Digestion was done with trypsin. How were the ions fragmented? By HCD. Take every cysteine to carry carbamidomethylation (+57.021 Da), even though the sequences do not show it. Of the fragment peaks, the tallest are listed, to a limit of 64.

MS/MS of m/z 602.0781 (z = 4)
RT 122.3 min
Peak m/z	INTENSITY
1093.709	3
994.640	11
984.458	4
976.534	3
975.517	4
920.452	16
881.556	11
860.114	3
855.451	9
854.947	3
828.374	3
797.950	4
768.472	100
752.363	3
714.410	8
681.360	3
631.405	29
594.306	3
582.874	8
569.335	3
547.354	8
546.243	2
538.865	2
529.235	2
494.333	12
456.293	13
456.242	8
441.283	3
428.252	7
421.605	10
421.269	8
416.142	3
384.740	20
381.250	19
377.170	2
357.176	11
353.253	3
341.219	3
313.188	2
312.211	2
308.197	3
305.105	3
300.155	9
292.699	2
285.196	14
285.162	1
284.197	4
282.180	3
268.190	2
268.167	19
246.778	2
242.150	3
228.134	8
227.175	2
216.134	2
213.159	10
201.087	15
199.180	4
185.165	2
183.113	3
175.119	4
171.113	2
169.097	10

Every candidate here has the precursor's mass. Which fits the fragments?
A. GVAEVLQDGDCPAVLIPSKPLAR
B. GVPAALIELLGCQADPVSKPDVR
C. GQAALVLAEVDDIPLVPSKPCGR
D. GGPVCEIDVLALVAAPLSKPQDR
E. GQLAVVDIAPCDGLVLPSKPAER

A
Tally of matched b and y ions: 20 for A, 1 for B, 1 for C, 1 for D and 1 for E.

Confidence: firm, 99%
Fragment assignments:
- PA internal, 169.097
- VA internal, 171.113
- y1, 175.119
- VL-CO internal, 185.165
- LI-CO internal, 199.180
- AE internal, 201.087
- VL internal, 213.159
- SK internal, 216.134
- LI internal, 227.175
- b3, 228.134
- LQ internal, 242.150
- PAV internal, 268.167
- PLA internal, 282.180
- AVL internal, 284.197
- y5++, 292.699
- VAE internal, 300.155
- PSK internal, 313.188
- VLQ internal, 341.219
- b4, 357.176
- PAVL internal, 381.250
- y7++, 384.740
- QDGD internal, 416.142
- y12+++, 421.269
- y12+++ M+1, 421.605
- a5, 428.252
- y8++, 441.283
- b5, 456.242
- y4, 456.293
- PAVLI internal, 494.333
- y10++, 547.354
- b6, 569.335
- y11++, 582.874
- y12++, 631.405
- y7, 768.472
- y16++, 854.947
- y8, 881.556
- b19++, 975.517
- b10, 984.458
- y9, 994.640
- y10, 1093.709